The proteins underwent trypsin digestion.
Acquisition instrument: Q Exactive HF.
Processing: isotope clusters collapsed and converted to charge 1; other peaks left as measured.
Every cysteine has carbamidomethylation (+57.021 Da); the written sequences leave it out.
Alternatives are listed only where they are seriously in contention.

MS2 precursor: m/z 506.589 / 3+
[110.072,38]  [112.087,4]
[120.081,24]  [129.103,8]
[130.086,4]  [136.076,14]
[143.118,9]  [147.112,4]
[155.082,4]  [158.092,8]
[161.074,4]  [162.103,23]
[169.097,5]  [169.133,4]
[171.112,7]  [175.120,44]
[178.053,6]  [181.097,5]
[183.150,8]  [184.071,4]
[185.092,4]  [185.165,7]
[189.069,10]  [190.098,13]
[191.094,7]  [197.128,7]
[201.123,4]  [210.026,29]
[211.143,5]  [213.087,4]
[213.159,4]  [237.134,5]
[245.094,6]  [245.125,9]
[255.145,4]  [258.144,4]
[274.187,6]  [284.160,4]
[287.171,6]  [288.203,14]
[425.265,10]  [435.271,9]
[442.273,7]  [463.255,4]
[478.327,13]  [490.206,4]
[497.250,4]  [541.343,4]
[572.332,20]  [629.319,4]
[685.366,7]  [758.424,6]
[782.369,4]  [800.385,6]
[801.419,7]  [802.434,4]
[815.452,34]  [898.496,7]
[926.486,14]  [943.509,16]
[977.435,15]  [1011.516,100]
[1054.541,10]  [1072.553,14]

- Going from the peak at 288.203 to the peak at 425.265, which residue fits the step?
  A residue mass of 137.059, that of histidine (H), matches the observed gap of 137.062.

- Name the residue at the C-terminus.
  Residue: arginine (R).

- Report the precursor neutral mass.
  The neutral mass is 1516.745 Da, from (m/z − 1.00728) × 3.

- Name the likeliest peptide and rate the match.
  MGSGLEQGSVFHLR
Confidence: almost certain

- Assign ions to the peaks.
  110.072 Imm-H, 112.087 Imm-R-NH3, 120.081 Imm-F, 158.092 y1-NH3, 161.074 a2, 175.120 y1, 189.069 b2, 258.144 int(SGL), 288.203 y2, 425.265 y3, 463.255 y8-H2O²⁺, 572.332 y4, 758.424 y6, 815.452 y7, 926.486 y8-NH3, 943.509 y8, 1054.541 y9-H2O, 1072.553 y9

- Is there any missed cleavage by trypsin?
  The peptide contains none.

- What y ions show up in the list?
  y1, y2, y3, y4, y6, y7, y8 and y9.

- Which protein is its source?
  Arginine decarboxylase (speA, A0ABY3ZH06), residues 229 to 242.

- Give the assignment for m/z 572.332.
  For m/z 572.332, the assignment is y4: the last 4 residues (FHLR), charge 1+.